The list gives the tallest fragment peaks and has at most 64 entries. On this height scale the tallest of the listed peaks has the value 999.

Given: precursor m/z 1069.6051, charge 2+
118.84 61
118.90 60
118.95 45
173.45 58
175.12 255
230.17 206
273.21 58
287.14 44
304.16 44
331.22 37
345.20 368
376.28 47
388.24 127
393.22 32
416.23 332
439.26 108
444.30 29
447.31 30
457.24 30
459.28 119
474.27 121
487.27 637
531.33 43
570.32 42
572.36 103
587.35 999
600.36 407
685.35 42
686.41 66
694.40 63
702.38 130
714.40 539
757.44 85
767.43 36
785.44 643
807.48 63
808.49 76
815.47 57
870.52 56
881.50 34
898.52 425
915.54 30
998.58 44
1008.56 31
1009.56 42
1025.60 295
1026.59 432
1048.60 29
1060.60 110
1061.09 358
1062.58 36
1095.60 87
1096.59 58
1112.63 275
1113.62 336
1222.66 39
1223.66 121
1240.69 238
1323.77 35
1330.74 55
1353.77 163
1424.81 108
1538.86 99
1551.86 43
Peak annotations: y1 175.12; y2 304.16; y4 474.27; y5 587.35; y6 702.38; y7 815.47; y9 1025.60; y10 1112.63; y11 1240.69; y12 1353.77; y13 1424.81; y14 1538.86; b1 345.20; b2 416.23; b3 487.27; b4 600.36; b5 714.40; b6 785.44; b7 898.52; b8 1026.59; b9 1113.62; b13 1551.86; y2-NH3 287.14; y4-NH3 457.24; y6-NH3 685.35; y11-NH3 1223.66; b7-NH3 881.50; b8-H2O 1008.56; b9-H2O 1095.60; b9-NH3 1096.59; a2 388.24; a3 459.28; a4 572.36; a5 686.41; a6 757.44; a7 870.52; precursor-H2O²⁺ 1060.60; precursor-NH3²⁺ 1061.09; PLLD internal 439.26; tag ion 230.17
Match: [+229.1629]-DAALNAIQSPLLDIGIER - near certain
Mods: a TMT 6/10/11-plex tag on the N-terminus
Theoretical neutral mass: 2137.1946 Da
Backbone bonds with an ion: 15 of 17
Observed mass: 2137.196 Da
Order taken from the database: P10-L11, G15-I16

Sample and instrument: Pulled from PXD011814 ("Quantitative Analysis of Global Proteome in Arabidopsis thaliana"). The origin of the sample is Arabidopsis thaliana. Sample details: material: seedling. The protease used was trypsin. Measured on Q Exactive (HCD).